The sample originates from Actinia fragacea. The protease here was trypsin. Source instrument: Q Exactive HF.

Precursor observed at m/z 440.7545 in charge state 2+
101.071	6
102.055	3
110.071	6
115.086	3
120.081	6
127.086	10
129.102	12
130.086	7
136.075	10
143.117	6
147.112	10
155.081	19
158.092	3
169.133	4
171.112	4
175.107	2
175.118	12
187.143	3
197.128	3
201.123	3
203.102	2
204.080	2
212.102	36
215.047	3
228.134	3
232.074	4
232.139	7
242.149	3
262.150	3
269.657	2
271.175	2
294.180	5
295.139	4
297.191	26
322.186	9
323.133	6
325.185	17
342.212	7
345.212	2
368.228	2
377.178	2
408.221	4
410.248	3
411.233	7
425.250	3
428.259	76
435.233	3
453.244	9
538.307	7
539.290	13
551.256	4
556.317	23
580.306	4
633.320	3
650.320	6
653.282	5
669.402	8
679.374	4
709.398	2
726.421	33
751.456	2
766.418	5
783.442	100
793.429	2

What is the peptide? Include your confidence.
PGGLQPVGR
Posterior probability: 99%

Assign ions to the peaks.
101.071 (Q immonium), 127.086 (a2), 143.117 (internal-GL-CO), 155.081 (b2), 158.092 (y1-NH3), 169.133 (internal-PV-CO), 171.112 (internal-GL), 175.118 (y1), 197.128 (internal-PV), 212.102 (b3), 228.134 (internal-GGL), 232.139 (y2), 242.149 (internal-LQ), 297.191 (a4), 325.185 (b4), 410.248 (y4-H2O), 411.233 (y4-NH3), 425.250 (a5), 428.259 (y4), 435.233 (b5-H2O), 453.244 (b5), 539.290 (y5-NH3), 556.317 (y5), 669.402 (y6), 709.398 (y7-NH3), 726.421 (y7), 766.418 (y8-NH3), 783.442 (y8)

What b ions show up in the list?
b2, b3, b4 and b5.

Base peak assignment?
m/z 783.442 is assigned as y8, that is, the last 8 residues (GGLQPVGR), charge 1+.

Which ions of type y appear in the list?
y1, y2, y4, y5, y6, y7 and y8.

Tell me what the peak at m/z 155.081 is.
m/z: 155.081 | Ion: b2 | Description: the first 2 residues (PG), charge 1+